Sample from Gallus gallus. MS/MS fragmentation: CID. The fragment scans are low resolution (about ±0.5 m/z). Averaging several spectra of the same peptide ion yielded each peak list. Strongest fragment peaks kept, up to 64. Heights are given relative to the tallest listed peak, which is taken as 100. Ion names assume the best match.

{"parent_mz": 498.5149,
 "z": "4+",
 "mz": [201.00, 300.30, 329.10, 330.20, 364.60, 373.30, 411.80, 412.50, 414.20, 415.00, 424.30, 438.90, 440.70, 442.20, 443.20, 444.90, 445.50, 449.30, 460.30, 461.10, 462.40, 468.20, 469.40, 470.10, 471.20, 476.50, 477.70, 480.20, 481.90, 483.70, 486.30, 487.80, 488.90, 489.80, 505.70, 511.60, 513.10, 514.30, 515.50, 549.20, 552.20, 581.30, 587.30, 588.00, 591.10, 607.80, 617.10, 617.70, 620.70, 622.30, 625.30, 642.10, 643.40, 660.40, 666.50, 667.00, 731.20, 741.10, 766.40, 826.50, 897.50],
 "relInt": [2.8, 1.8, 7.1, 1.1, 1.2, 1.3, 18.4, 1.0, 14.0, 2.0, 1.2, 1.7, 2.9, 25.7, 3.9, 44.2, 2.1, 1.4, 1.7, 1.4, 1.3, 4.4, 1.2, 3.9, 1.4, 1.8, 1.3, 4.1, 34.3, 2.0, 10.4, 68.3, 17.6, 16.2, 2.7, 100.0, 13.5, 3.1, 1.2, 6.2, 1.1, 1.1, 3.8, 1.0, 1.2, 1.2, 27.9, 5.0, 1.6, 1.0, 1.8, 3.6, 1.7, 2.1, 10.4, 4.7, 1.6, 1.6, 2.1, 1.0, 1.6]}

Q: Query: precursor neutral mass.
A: In daltons, 1990.030, from (m/z − 1.00728) × 4.

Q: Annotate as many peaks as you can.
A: {"y7 2+": 414.20, "y11 2+": 617.10, "y11 3+": 411.80, "y12 2+ +V": 666.50, "y12 3+": 444.90, "y13 3+ +E": 487.80, "y14 2+ +A": 766.40, "y14 3+": 511.60, "y15 3+ +L": 549.20, "y16 3+ +N": 587.30, "b6": 660.40, "b3-H2O": 329.10, "b4-H2O": 442.20, "b5-H2O": 513.10}

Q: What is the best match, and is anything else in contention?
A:
- ECNLAEVPTHAVVVRPEK - 0.99

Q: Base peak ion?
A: The ion y14 3+ gives the peak at m/z 511.60; it corresponds to the last 14 residues (AEVPTHAVVVRPEK), charge 3+.